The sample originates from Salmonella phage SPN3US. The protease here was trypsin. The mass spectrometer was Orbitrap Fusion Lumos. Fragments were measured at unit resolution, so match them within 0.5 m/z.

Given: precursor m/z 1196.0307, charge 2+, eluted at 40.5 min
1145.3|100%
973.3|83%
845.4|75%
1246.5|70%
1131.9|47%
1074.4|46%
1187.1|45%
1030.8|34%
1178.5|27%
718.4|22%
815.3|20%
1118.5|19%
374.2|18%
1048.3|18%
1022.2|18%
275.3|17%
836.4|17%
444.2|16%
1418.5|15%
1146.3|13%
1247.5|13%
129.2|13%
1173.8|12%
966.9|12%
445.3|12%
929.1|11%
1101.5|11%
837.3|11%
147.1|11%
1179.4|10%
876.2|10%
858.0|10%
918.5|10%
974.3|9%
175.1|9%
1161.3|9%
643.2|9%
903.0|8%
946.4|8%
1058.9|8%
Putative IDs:
1) TNDQQDRDGN[Deamidated]GDRAESWAVGAK - 0.98
Chemical formula: C95H147N33O40
Monoisotopic mass: 2390.0483 Da
Precursor mass error: -0.6 ppm
Cleavages seen: 12 of 21
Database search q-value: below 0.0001
Residues whose order the peaks leave open: T1-D3, R7-D8, G9-N10, G11-D12, A14-E15, S16-A18, G20-A21
Matched peaks:
147.1: y1
275.3: y3
374.2: y4
718.4: y7
918.5: y9
1074.4: y10
1246.5: y12
1418.5: y14
845.4: y16++
903.0: y17++
966.9: y18++
1030.8: y19++
973.3: b8
1145.3: b10
1058.9: b19++
836.4: y16-H2O++
1187.1: parent-H2O++
974.3: b8 iso1
1146.3: b10 iso1
1247.5: y12 iso1